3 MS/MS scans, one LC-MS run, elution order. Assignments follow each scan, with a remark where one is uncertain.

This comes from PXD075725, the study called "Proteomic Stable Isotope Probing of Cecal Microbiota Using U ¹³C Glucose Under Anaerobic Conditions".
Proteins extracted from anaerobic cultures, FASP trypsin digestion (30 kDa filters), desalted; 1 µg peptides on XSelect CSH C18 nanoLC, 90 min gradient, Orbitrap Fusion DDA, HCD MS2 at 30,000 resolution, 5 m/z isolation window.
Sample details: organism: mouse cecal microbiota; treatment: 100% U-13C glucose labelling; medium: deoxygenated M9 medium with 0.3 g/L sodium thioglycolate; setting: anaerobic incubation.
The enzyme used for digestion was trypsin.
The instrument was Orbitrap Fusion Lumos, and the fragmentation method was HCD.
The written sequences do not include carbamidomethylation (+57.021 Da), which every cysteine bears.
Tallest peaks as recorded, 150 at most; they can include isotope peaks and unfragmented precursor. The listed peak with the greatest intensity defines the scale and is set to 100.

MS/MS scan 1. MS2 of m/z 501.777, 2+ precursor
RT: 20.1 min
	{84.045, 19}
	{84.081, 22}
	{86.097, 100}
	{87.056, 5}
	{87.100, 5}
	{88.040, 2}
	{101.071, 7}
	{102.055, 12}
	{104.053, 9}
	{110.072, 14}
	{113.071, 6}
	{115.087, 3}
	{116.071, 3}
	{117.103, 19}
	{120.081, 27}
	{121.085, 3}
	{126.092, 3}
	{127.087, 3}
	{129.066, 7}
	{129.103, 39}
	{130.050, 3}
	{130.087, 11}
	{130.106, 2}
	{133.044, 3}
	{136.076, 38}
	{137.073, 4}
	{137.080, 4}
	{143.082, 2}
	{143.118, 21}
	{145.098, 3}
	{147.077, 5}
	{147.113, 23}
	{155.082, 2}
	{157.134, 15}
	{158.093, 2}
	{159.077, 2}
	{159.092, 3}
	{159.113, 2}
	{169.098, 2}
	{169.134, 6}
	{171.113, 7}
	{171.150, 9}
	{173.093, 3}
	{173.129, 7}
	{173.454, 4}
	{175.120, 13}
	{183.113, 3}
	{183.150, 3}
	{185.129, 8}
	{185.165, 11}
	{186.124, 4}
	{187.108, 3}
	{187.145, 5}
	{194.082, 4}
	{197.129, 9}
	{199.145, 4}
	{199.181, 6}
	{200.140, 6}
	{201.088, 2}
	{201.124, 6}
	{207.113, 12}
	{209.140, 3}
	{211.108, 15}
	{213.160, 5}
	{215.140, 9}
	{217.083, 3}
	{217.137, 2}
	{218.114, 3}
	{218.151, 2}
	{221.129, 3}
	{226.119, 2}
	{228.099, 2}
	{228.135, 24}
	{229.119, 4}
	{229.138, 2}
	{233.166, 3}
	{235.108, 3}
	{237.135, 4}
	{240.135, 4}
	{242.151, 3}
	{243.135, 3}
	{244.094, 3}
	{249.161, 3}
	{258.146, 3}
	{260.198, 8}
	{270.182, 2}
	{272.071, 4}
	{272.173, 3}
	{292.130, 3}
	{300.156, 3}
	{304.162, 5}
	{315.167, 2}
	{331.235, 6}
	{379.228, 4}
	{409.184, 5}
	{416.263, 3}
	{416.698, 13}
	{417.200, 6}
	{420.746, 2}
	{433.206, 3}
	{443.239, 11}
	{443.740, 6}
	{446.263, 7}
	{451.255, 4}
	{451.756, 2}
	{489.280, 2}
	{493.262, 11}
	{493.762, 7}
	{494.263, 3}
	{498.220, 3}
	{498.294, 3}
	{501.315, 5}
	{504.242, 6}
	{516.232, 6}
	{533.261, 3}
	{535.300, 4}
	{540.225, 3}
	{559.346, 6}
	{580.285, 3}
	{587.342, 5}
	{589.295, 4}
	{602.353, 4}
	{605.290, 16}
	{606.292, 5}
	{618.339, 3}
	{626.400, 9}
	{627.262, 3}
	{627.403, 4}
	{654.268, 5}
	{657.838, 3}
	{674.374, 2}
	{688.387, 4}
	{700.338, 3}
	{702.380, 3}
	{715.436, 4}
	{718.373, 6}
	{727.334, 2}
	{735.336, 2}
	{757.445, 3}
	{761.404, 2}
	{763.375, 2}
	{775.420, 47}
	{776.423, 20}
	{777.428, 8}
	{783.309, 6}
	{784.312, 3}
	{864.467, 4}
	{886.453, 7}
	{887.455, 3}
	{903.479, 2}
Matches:
- TDLNLDALK (prob. 90%)
Mods: none | Monoisotopic mass: 1001.5393 Da
Peak identities:
L/I immonium	86.097
y1-H2O	129.103
y1	147.113
K-NH3 immonium	84.081
y1-NH3	130.087
precursor-NH3²⁺	493.262
y2	260.198
precursor-NH3²⁺+i	493.762
y4	446.263
y5	559.346
y3	331.235
N immonium	87.056
L/I immonium+i	87.100
y8²⁺	451.255
b2	217.083
precursor-NH3²⁺+2i	494.263
y1-H2O+i	130.106
y8²⁺+i	451.756
D immonium	88.040

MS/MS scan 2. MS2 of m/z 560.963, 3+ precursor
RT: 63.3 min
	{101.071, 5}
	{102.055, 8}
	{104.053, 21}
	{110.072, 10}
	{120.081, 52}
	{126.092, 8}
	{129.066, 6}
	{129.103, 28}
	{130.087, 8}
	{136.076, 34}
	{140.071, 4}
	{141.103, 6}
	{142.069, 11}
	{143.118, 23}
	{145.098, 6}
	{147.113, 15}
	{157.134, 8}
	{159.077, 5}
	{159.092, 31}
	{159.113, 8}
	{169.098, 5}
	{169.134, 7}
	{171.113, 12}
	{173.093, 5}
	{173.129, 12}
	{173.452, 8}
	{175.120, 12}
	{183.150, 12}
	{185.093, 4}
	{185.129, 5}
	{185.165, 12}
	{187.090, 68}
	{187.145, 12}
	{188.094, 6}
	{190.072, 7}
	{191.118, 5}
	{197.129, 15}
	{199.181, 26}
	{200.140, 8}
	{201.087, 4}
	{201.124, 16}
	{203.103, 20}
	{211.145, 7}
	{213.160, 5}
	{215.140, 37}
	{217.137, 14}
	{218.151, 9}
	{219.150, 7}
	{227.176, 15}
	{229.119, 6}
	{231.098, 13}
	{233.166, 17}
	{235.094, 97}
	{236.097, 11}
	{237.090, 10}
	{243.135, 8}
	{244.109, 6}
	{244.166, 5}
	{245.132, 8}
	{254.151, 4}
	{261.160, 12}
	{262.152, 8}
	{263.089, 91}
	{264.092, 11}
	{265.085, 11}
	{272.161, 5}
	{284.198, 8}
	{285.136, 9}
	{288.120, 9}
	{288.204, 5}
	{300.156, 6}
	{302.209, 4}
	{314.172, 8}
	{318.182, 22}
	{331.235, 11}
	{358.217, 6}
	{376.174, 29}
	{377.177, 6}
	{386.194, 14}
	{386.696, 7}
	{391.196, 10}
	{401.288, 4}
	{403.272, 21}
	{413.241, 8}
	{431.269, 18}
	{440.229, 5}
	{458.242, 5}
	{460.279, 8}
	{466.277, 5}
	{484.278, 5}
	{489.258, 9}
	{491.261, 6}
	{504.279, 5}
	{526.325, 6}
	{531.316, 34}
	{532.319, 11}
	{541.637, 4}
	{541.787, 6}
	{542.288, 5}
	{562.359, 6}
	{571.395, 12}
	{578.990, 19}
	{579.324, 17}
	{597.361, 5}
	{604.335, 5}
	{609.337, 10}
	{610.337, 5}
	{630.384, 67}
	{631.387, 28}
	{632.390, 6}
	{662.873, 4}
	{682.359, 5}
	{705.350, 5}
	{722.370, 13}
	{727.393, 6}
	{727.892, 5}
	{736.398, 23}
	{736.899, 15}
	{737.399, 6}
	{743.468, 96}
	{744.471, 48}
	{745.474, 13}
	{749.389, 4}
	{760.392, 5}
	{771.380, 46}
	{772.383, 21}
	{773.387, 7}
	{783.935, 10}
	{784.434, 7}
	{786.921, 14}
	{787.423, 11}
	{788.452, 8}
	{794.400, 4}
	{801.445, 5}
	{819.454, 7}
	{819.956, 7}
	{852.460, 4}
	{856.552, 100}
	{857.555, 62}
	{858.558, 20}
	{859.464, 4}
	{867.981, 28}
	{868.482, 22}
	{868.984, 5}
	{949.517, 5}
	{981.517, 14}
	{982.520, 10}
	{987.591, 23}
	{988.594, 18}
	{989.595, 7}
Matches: no confident match

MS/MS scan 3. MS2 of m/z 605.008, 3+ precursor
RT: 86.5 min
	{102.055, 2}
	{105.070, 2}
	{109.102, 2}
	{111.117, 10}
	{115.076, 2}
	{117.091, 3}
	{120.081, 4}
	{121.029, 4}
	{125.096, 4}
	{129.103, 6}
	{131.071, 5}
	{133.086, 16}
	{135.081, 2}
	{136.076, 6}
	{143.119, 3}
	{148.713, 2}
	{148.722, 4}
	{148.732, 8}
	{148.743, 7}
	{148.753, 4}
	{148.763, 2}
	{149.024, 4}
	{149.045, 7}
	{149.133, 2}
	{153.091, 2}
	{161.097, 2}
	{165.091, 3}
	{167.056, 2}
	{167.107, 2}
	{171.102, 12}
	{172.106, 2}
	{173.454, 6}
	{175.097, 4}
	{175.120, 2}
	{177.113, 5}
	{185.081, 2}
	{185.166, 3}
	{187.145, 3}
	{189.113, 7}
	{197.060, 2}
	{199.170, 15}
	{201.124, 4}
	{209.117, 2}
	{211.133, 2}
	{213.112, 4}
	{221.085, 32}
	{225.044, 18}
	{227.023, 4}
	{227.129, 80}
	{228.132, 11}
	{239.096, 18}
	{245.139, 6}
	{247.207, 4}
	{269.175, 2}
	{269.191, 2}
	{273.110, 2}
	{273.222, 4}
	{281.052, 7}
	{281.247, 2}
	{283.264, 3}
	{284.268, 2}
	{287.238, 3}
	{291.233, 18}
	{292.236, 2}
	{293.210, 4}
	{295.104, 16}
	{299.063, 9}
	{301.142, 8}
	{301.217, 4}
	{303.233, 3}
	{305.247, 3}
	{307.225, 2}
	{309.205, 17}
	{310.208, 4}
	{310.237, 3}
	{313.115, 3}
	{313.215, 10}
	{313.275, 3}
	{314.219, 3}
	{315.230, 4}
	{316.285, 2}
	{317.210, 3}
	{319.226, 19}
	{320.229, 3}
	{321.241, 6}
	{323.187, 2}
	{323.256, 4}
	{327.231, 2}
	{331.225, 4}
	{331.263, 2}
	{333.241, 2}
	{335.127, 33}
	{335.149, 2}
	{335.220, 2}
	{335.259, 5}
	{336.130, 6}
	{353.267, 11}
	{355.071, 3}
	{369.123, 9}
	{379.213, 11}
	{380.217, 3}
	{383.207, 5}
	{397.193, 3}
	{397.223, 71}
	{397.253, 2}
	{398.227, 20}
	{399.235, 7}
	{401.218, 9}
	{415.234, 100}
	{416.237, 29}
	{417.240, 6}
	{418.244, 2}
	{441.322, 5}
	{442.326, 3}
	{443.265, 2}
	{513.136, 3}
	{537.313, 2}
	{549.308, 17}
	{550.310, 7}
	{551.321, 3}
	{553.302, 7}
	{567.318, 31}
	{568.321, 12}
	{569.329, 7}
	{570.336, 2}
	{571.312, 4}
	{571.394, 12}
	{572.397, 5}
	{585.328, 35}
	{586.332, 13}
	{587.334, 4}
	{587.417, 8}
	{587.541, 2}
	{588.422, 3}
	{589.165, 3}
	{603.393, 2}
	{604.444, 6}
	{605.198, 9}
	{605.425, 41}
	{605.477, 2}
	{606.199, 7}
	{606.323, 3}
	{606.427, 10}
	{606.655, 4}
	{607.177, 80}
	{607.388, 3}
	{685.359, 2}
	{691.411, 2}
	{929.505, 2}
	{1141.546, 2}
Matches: not identified